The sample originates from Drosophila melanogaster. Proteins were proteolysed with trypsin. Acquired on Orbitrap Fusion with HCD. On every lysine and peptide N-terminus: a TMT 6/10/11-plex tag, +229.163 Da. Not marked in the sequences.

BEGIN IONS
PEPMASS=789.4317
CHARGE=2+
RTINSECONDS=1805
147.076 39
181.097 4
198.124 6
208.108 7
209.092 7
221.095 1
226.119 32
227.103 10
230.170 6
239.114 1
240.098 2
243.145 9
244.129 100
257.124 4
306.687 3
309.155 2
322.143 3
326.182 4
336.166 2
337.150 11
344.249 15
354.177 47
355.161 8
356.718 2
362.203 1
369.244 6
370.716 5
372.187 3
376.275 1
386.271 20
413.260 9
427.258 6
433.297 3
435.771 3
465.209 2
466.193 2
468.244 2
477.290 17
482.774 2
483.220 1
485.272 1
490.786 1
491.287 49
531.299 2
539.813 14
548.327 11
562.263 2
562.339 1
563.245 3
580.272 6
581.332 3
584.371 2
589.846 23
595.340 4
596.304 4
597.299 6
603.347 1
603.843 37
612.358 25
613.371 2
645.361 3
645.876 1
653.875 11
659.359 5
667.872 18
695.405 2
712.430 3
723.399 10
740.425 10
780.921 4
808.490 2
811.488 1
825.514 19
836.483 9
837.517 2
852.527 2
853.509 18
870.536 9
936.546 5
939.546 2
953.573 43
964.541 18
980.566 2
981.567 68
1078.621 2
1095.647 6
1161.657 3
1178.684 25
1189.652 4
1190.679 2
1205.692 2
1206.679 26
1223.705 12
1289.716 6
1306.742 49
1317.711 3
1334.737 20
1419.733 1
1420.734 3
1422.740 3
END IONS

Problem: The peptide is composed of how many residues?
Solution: A total of 11 residues.

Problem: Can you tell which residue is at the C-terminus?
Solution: That is glutamine (Q).

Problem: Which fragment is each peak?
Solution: 147.08 y1 +Q | 244.13 y2 +P | 372.19 y3 +Q | 597.30 y5 +PQ | 386.27 b1 +R | 740.43 b4 +PEQ | 853.51 b5 +L | 427.26 b5^2 | 981.57 b6 +Q | 491.29 b6^2 | 1078.62 b7 +P | 539.81 b7^2 | 1206.68 b8 +Q | 603.84 b8^2 | 1334.74 b9 +Q | 667.87 b9^2 | 226.12 y2-H2O | 227.10 y2-NH3 | 354.18 y3-H2O | 355.16 y3-NH3 | 483.22 y4-NH3 | 580.27 y5-NH3 | 595.34 b3-NH3 | 723.40 b4-NH3 | 836.48 b5-NH3 | 964.54 b6-NH3 | 482.77 b6-NH3^2 | 531.30 b7-NH3^2 | 1189.65 b8-NH3 | 1317.71 b9-NH3 | 659.36 b9-NH3^2 | 584.37 a3 | 712.43 a4 | 825.51 a5 | 953.57 a6 | 1178.68 a8 | 1306.74 a9 | 780.92 precursor-NH3^2 | 257.12 internal-QQ | 468.24 internal-PEQL | 596.30 internal-PEQLQ | 230.17 intact tag

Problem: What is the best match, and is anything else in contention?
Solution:
1. RPEQLQPQQPQ, 0.99

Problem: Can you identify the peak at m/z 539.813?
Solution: The ion observed at m/z 539.813 is b7^2. It represents the first 7 residues (RPEQLQP), charge 2+.